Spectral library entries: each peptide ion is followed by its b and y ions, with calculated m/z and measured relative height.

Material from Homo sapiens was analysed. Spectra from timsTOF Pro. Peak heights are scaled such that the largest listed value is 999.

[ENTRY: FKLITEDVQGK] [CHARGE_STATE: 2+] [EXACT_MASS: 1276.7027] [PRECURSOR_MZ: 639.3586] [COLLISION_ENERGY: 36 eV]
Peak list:
> 276.171 | 782 <b2>
> 332.193 | 483 <y3>
> 389.255 | 644 <b3>
> 431.261 | 474 <y4>
> 502.339 | 511 <b4>
> 546.288 | 364 <y5>
> 603.386 | 400 <b5>
> 675.331 | 557 <y6>
> 776.378 | 999 <y7>
> 847.456 | 253 <b7>
> 889.463 | 92 <y8>
> 946.524 | 189 <b8>
> 1002.547 | 534 <y9>
> 1074.583 | 318 <b9>
> 1130.642 | 262 <y10>
$$$$

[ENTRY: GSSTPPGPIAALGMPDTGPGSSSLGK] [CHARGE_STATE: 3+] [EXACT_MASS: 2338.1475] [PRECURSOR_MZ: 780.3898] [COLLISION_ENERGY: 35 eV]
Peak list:
> 527.246 | 968 <b6>
> 551.772 | 895 <y12++>
> 578.314 | 749 <y6>
> 584.267 | 999 <b7>
> 635.336 | 739 <y7>
> 732.389 | 926 <y8>
> 789.410 | 603 <y9>
> 890.458 | 791 <y10>
> 1004.014 | 905 <y22++>
> 1005.485 | 635 <y11>
> 1102.537 | 541 <y12>
> 1237.625 | 645 <b14>
$$$$

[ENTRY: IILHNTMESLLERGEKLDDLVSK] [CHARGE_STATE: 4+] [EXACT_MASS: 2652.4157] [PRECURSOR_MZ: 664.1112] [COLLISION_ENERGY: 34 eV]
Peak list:
> 234.145 | 396 <y2>
> 333.213 | 785 <y3>
> 459.269 | 999 <y8++>
> 477.318 | 833 <b4>
> 561.324 | 507 <y5>
> 676.351 | 777 <y6>
> 692.409 | 460 <b6>
> 694.873 | 848 <y12++>
> 751.415 | 642 <y13++>
> 789.435 | 674 <y7>
> 851.473 | 650 <y15++>
> 915.994 | 547 <y16++>
> 933.001 | 404 <b16++>
> 1039.524 | 658 <b9>
> 1089.060 | 619 <y19++>
> 1152.608 | 317 <b10>
> 1157.589 | 373 <y20++>
$$$$

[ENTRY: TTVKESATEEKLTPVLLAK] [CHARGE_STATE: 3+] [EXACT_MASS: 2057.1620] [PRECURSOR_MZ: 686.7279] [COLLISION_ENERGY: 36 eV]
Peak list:
> 331.234 | 507 <y3>
> 430.266 | 155 <b4>
> 538.759 | 636 <b10++>
> 556.358 | 588 <y10++>
> 559.309 | 224 <b5>
> 640.439 | 812 <y6>
> 659.348 | 449 <b12++>
> 709.872 | 999 <b13++>
> 741.487 | 53 <y7>
> 807.933 | 187 <b15++>
> 854.571 | 235 <y8>
> 864.475 | 775 <b16++>
> 879.006 | 460 <y16++>
> 928.541 | 422 <y17++>
> 947.468 | 337 <b9>
> 982.666 | 187 <y9>
> 1111.708 | 240 <y10>
> 1317.690 | 278 <b12>
$$$$

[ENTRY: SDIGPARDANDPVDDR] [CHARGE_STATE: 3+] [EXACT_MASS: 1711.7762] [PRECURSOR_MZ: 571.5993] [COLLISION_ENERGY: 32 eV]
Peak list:
> 504.241 | 582 <y4>
> 601.294 | 999 <y5>
> 670.813 | 795 <y12++>
> 699.324 | 786 <y13++>
> 755.866 | 970 <y14++>
> 883.427 | 116 <b9>
$$$$

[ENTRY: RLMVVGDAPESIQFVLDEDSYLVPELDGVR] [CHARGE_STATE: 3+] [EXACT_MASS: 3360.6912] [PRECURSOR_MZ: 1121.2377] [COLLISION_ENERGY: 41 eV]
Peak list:
> 446.236 | 316 <y4>
> 500.301 | 443 <b4>
> 559.320 | 678 <y5>
> 599.370 | 469 <b5>
> 771.418 | 224 <b7>
> 772.401 | 46 <b14++>
> 785.415 | 999 <y7>
> 803.883 | 301 <y14++>
> 821.935 | 449 <b15++>
> 842.455 | 235 <b8>
> 878.477 | 290 <b16++>
> 884.484 | 326 <y8>
> 983.494 | 449 <y17++>
> 997.568 | 387 <y9>
> 1000.512 | 459 <b18++>
> 1058.025 | 454 <b19++>
> 1101.541 | 387 <b20++>
> 1155.583 | 326 <b11>
> 1160.631 | 285 <y10>
> 1239.615 | 133 <b22++>
> 1247.663 | 270 <y11>
> 1289.149 | 688 <b23++>
> 1362.690 | 321 <y12>
> 1606.760 | 224 <y14>
$$$$

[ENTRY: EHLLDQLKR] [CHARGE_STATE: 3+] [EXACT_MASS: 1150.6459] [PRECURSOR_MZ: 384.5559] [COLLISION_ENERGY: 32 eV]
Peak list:
> 267.109 | 382 <b2>
> 303.214 | 493 <y2>
> 380.193 | 999 <b3>
> 416.298 | 362 <y3>
> 544.357 | 304 <y4>
> 659.383 | 193 <y5>
> 772.468 | 456 <y6>
$$$$